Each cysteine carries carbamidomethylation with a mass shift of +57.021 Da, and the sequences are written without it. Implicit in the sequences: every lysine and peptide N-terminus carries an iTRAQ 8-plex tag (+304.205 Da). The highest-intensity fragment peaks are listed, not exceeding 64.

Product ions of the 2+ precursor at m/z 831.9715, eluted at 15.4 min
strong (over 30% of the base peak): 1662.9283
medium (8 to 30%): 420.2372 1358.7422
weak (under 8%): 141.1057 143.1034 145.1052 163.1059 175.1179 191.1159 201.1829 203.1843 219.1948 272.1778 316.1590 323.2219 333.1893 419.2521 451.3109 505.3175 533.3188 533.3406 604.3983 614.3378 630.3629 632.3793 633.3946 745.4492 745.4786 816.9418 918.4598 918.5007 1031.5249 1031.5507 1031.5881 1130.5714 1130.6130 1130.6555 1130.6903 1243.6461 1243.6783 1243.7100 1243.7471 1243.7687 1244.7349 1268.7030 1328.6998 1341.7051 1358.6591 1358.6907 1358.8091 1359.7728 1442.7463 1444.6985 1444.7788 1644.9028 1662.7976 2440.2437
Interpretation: DIVISSNPSISAR (prob. 99%)
Molecular formula: C64[13C]7H123N20[15N]O24
Calculated mass: 1661.9255 Da
Share of listed intensity explained: 63%
Bonds covered: 8 of 12
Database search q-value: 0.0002
Protein match: Alpha/beta hydrolase fold-3 domain-containing protein (Ahy_A05g025007, A0A445D7E7)
Position in protein: 54-66
Neutral mass: 1661.928 Da
Stretches of unproven order: S5-N7, S9-I10, S11-A12
Marked peaks: 175.12 = y1 | 333.19 = y3 | 630.36 = y6 | 918.46 = y9 | 1031.55 = y10 | 1130.61 = y11 | 1243.71 = y12 | 420.24 = b1 | 533.32 = b2 | 745.48 = b4 | 1130.66 = b8 | 316.16 = y3-17 | 604.40 = a3 | 1662.93 = precursor

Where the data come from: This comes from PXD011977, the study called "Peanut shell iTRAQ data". The sample material stems from Arachis hypogaea. Recorded for this sample: run type: fraction series; material: shell; extract: high-pH reversed-phase peptide fraction; itraq channels: mixed treatment conditions. Protein digestion was performed with trypsin. The spectra were recorded on TripleTOF 5600.